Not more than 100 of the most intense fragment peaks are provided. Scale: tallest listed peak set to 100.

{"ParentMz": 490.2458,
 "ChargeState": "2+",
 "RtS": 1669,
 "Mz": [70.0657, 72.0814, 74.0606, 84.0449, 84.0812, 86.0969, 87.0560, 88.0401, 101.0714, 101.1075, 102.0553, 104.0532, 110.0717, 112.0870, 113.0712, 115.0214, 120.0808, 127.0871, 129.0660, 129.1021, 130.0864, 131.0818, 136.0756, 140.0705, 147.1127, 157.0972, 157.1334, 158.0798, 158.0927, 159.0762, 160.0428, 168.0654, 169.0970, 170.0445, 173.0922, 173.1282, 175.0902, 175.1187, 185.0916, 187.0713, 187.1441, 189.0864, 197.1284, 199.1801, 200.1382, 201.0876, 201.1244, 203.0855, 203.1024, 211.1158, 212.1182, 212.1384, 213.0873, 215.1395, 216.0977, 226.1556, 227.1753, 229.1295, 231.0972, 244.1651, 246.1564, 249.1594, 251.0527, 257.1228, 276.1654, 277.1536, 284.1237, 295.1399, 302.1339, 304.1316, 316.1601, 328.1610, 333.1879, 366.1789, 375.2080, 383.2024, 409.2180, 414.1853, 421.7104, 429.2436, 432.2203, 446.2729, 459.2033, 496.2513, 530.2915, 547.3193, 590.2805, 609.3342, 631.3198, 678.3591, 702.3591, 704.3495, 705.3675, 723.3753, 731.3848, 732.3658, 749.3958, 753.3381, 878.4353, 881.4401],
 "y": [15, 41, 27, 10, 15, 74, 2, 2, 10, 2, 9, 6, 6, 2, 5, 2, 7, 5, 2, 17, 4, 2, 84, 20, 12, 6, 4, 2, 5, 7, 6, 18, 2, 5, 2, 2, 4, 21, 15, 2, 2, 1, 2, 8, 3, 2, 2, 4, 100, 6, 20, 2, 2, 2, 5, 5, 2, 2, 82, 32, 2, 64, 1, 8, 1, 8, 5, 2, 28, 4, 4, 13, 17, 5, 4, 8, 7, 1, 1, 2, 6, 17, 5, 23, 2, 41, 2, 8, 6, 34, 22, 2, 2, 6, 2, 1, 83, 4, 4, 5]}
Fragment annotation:
74.0606 → a1
84.0449 → imm(E-H2O)
86.0969 → imm(L/I)
102.0553 → imm(E)
104.0532 → imm(M)
112.0870 → imm(R-NH3)
131.0818 → int. GT-CO
158.0927 → y1-NH3
159.0762 → int. GT
173.0922 → int. EA-CO
175.0902 → int. AM-CO
175.1187 → y1
187.1441 → int. TL-CO
197.1284 → int. TL-H2O
201.0876 → int. EA
203.0855 → int. AM
203.1024 → a2
213.0873 → b2-H2O
215.1395 → int. TL
231.0972 → b2
276.1654 → y2
284.1237 → b3-H2O
302.1339 → b3
304.1316 → int. AMT
316.1601 → y3-NH3
333.1879 → y3
429.2436 → y4-NH3
446.2729 → y4
530.2915 → y5-NH3
547.3193 → y5
678.3591 → y6
731.3848 → y7-H2O
732.3658 → y7-NH3
749.3958 → y7
878.4353 → y8
Likeliest peptide: TEAMTLGTR
Confidence in the match: 0.99
Molecular formula: C39H70N12O15S
Calculated mass: 978.4804 Da
Precursor mass error: -3.5 ppm
Cleavages seen: 8 of 8
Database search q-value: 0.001
Precursor neutral mass: 978.477 Da
Peptide ends: one end was not made by the enzyme

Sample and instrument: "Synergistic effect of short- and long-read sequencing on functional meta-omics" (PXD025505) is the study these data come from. Recorded for this sample: organism: human gut metagenome; material: feces; clinical group: healthy; extract: protein fraction from sequential DNA/RNA/protein extraction, in-gel tryptic digest. The protease used was trypsin. Acquired on Q Exactive HF.